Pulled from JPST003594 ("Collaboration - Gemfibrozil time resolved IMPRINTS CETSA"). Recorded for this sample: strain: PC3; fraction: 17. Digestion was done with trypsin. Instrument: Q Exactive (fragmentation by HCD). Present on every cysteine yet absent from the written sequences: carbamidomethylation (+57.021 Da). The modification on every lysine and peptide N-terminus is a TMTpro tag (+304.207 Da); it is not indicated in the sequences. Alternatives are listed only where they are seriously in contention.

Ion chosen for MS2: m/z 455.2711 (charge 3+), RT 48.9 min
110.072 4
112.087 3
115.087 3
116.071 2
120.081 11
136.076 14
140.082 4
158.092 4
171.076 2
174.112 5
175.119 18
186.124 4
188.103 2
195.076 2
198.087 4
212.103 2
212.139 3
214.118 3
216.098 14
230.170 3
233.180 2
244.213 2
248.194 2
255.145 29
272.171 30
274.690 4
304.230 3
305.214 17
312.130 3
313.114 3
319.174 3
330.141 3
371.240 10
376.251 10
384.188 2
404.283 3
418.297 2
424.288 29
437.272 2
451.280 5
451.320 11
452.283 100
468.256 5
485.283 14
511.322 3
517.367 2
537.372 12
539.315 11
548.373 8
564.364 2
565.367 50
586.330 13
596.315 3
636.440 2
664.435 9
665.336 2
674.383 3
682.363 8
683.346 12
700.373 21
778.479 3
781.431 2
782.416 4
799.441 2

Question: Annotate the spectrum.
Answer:
452.283	b(1)
565.367	b(2)
272.171	y(2)
424.288	a(1)
255.145	y(2)-17
700.373	y(6)
175.119	y(1)
305.214	intact tag
485.283	y(4)
216.098	internal NT
586.330	y(5)
683.346	y(6)-17
537.372	a(2)
120.081	imm. F
371.240	y(3)
664.435	b(3)
682.363	y(6)-18
468.256	y(4)-17
782.416	y(7)-17
158.092	y(1)-17
198.087	internal NT-18
186.124	y(3)^2
112.087	imm. R-17
214.118	internal VN
330.141	internal NTN
312.130	internal NTN-18
778.479	b(4)
799.441	y(7)
188.103	internal NT-28
781.431	y(7)-18
636.440	a(3)

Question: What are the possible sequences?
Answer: {"FIVNTNVPR": "very high, 99%"}

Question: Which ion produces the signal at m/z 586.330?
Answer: You are looking at y(5) at m/z 586.330, which corresponds to the last 5 residues (TNVPR), charge 1+.

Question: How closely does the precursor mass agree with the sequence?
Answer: m/z calculated: 455.2721. Resulting error: -2.2 ppm.

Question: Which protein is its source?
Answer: Macrophage migration inhibitory factor (MIF, P14174), residues 4 to 12.

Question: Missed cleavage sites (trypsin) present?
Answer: There are none.